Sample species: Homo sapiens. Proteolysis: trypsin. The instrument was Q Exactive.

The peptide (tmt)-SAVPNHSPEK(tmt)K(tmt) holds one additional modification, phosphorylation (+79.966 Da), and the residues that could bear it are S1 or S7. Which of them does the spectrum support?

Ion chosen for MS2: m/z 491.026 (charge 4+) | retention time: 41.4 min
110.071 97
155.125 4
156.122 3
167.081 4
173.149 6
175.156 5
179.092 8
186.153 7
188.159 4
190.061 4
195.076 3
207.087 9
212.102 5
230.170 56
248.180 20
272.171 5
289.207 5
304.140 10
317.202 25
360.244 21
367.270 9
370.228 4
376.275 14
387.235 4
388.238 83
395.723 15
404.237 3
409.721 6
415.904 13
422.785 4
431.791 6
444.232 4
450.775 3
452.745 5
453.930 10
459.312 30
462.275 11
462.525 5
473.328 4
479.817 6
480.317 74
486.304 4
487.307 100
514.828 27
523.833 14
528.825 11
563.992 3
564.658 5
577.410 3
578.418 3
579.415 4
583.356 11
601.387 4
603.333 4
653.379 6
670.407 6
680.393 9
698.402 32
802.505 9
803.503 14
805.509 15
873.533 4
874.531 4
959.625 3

S7 bears the modification, and the peptide is (tmt)-SAVPNHS(ph)PEK(tmt)K(tmt). Placement on S7 fits b2 at 388.238, b3 at 487.307 and b5 at 698.402; placement on S1 does not.

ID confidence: 99%
Peak identities:
376.275,y1 +K(tmt)
367.270,y2++ +K(tmt)
431.791,y3++ +E
959.625,y4 +P
480.317,y4++
317.202,b1 +(tmt)-S
388.238,b2 +A
487.307,b3 +V
698.402,b5 +PN
422.785,y3-H2O++
514.828,y5-H3PO4++
583.356,y6-H3PO4++
370.228,b2-H2O
680.393,b5-H2O
409.721,b6-NH3++
452.745,b7-H3PO4++
289.207,a1
360.244,a2
459.312,a3
670.407,a5
212.102,int(PN)
110.071,immonium H
230.170,tag ion